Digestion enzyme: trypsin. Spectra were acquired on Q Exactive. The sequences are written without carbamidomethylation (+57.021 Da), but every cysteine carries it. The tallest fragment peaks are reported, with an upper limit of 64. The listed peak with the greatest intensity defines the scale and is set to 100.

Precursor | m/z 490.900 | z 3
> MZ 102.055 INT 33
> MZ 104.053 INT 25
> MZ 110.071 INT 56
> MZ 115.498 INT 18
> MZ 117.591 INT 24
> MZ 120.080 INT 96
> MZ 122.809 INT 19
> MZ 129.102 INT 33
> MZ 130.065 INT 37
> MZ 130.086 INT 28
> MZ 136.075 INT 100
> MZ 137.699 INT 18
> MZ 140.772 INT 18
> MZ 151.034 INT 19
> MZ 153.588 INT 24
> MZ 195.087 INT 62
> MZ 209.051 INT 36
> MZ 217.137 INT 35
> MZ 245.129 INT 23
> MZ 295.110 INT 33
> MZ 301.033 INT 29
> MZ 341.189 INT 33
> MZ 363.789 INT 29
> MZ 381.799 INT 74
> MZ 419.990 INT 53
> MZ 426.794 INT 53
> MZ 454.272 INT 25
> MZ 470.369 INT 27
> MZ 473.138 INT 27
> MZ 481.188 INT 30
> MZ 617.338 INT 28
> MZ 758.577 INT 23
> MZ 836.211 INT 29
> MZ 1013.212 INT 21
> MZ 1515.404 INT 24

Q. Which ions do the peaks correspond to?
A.
341.19	y3
454.27	y4
617.34	y5
295.11	b2
481.19	b3
129.10	y1-H2O
130.09	y1-NH3
102.06	Imm-E
104.05	Imm-M
110.07	Imm-H
120.08	Imm-F
136.08	Imm-Y

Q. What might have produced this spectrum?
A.
- M[+15.9949]FWMLEYLGHK - 0.98

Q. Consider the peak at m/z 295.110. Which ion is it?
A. Peak at m/z 295.110, assigned b2: the first 2 residues (MF), charge 1+.

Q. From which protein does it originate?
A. Sulfurtransferase (NITMOv2_3597, A0A0K2GGM9), residues 98 to 108.